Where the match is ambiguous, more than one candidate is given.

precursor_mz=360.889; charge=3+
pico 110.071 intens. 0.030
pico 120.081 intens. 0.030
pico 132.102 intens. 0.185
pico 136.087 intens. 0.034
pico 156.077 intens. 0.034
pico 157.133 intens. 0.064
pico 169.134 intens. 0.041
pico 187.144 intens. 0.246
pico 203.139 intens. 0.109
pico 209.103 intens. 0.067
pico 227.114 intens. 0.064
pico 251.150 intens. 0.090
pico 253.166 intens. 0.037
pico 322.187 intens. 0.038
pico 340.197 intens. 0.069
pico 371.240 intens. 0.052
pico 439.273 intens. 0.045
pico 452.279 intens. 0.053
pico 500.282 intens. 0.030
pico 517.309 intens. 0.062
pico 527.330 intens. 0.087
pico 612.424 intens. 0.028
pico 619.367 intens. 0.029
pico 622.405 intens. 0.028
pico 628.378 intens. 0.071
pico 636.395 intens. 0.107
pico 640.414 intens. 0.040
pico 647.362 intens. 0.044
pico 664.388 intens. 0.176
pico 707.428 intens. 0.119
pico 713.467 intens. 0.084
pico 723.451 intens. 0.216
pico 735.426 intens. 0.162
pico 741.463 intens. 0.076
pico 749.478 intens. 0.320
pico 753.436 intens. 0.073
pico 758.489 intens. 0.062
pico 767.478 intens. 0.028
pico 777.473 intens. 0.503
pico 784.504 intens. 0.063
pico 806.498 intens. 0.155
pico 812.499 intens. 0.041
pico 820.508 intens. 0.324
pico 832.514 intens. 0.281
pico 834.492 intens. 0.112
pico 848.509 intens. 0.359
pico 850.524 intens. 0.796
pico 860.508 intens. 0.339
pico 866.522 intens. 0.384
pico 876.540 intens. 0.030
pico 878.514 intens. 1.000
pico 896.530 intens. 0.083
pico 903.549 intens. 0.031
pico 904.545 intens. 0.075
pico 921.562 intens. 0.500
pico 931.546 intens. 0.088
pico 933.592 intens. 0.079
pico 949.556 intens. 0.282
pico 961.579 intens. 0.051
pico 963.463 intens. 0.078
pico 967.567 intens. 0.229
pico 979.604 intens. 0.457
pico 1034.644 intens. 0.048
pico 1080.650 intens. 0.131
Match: TLREKLHAI 0.99
Molecular formula: C48H85N15O13
Share of listed intensity explained: 60%
Cleavages seen: 8 of 8
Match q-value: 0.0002
Species: Homo sapiens
Residues the ladder does not order: none
Peak annotations:
pico 110.071 intens. 0.030 imm H
pico 120.081 intens. 0.030 unassigned
pico 132.102 intens. 0.185 y1
pico 136.087 intens. 0.034 unassigned
pico 156.077 intens. 0.034 unassigned
pico 157.133 intens. 0.064 unassigned
pico 169.134 intens. 0.041 unassigned
pico 187.144 intens. 0.246 a2
pico 203.139 intens. 0.109 y2
pico 209.103 intens. 0.067 int(HA)
pico 227.114 intens. 0.064 unassigned
pico 251.150 intens. 0.090 int(LH)
pico 253.166 intens. 0.037 unassigned
pico 322.187 intens. 0.038 y3-H2O
pico 340.197 intens. 0.069 y3
pico 371.240 intens. 0.052 b3
pico 439.273 intens. 0.045 unassigned
pico 452.279 intens. 0.053 unassigned
pico 500.282 intens. 0.030 b4
pico 517.309 intens. 0.062 unassigned
pico 527.330 intens. 0.087 int(LREK)
pico 612.424 intens. 0.028 unassigned
pico 619.367 intens. 0.029 unassigned
pico 622.405 intens. 0.028 unassigned
pico 628.378 intens. 0.071 b5
pico 636.395 intens. 0.107 unassigned
pico 640.414 intens. 0.040 unassigned
pico 647.362 intens. 0.044 unassigned
pico 664.388 intens. 0.176 unassigned
pico 707.428 intens. 0.119 unassigned
pico 713.467 intens. 0.084 a6
pico 723.451 intens. 0.216 b6-H2O
pico 735.426 intens. 0.162 unassigned
pico 741.463 intens. 0.076 b6
pico 749.478 intens. 0.320 unassigned
pico 753.436 intens. 0.073 unassigned
pico 758.489 intens. 0.062 unassigned
pico 767.478 intens. 0.028 unassigned
pico 777.473 intens. 0.503 unassigned
pico 784.504 intens. 0.063 unassigned
pico 806.498 intens. 0.155 unassigned
pico 812.499 intens. 0.041 unassigned
pico 820.508 intens. 0.324 unassigned
pico 832.514 intens. 0.281 unassigned
pico 834.492 intens. 0.112 unassigned
pico 848.509 intens. 0.359 y7-H2O
pico 850.524 intens. 0.796 a7
pico 860.508 intens. 0.339 b7-H2O
pico 866.522 intens. 0.384 y7
pico 876.540 intens. 0.030 unassigned
pico 878.514 intens. 1.000 b7
pico 896.530 intens. 0.083 unassigned
pico 903.549 intens. 0.031 unassigned
pico 904.545 intens. 0.075 unassigned
pico 921.562 intens. 0.500 a8
pico 931.546 intens. 0.088 b8-H2O
pico 933.592 intens. 0.079 unassigned
pico 949.556 intens. 0.282 b8
pico 961.579 intens. 0.051 unassigned
pico 963.463 intens. 0.078 unassigned
pico 967.567 intens. 0.229 unassigned
pico 979.604 intens. 0.457 y8
pico 1034.644 intens. 0.048 unassigned
pico 1080.650 intens. 0.131 parent

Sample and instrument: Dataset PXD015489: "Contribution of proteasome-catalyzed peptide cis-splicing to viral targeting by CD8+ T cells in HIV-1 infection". The material is from Homo sapiens. Cells lysed, HLA-I complexes immunoprecipitated with W6/32, peptides acid-eluted, RP-HPLC fractionated (odd/even pools without beta2-microglobulin), label-free LC-MS/MS on Orbitrap Fusion Lumos with de novo sequencing. Sample conditions: strain: C8166; material: T cell line cells; treatment: uninfected; extract: HLA class I-bound peptides (W6/32 immunoprecipitation). Undigested sample; no protease applied. Acquisition was done on Orbitrap Fusion Lumos.